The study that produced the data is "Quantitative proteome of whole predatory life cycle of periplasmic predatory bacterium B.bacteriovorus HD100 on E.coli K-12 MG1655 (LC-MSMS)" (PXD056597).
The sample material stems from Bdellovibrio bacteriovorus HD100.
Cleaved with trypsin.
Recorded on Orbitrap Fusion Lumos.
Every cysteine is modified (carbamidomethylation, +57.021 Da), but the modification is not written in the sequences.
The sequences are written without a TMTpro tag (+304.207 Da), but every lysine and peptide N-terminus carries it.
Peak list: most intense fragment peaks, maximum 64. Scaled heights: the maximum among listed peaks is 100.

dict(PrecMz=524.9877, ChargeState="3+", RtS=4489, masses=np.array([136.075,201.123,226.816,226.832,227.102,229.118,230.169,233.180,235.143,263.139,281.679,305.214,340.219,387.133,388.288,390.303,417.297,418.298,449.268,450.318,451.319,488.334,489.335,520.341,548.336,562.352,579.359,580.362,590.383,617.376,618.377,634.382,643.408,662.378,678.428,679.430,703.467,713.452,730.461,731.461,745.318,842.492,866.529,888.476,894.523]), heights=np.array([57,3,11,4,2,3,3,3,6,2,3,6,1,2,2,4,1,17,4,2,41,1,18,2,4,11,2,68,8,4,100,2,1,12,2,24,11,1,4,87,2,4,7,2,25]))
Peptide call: LAELYVEK
ID confidence: high
Chemical formula: C61[13C]14H123N11[15N]4O20 | Matched intensity: 88% | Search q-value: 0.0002
Peak identities: 136.075 [immonium Y], 201.123 [int VE-CO], 229.118 [int VE], 235.143 [int YV-CO], 263.139 [int YV], 281.679 [y2-H2O^2], 305.214 [whole tag], 340.219 [y3^2], 390.303 [a1], 418.298 [b1], 451.319 [y1], 489.335 [b2], 562.352 [y2-H2O], 580.362 [y2], 590.383 [a3], 618.377 [b3], 679.430 [y3], 703.467 [a4], 713.452 [b4-H2O], 731.461 [b4], 842.492 [y4], 866.529 [a5], 894.523 [b5]